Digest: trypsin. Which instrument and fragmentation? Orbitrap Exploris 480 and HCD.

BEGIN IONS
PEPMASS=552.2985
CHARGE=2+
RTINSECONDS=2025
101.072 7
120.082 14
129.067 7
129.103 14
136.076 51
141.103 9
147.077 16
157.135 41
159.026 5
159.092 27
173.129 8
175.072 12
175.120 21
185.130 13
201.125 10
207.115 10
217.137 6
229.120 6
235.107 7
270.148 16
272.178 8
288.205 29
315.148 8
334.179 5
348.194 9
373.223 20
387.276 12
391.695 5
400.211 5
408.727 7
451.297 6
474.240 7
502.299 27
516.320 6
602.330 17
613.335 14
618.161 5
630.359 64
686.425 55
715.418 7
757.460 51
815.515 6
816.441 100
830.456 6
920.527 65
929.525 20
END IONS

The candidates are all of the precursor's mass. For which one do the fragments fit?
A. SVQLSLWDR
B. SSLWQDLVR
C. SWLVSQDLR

Answer: B
The b and y ion matches total 1 for A, 9 for B and 2 for C.

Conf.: 99%
Peak identities: 816.441 y6; 630.359 y5; 159.092 W immonium; 502.299 y4; 175.120 y1; 929.525 y7; 270.148 b3-H2O; 147.077 a2; 613.335 y5-NH3; 175.072 b2; 387.276 y3; 201.125 int. SL; 173.129 int. SL-CO; 315.148 int. WQ; 101.072 Q immonium; 408.727 y6 2+; 474.240 b4; 229.120 int. DL; 400.211 y6-NH3 2+
Further peaks fit a co-eluting peptide: AIYAGLLDLR (2+, m/z 552.83): 185.130 b2; 288.205 y2; 348.194 b3; 516.320 y4; 686.425 y6; 757.460 y7; 920.527 y8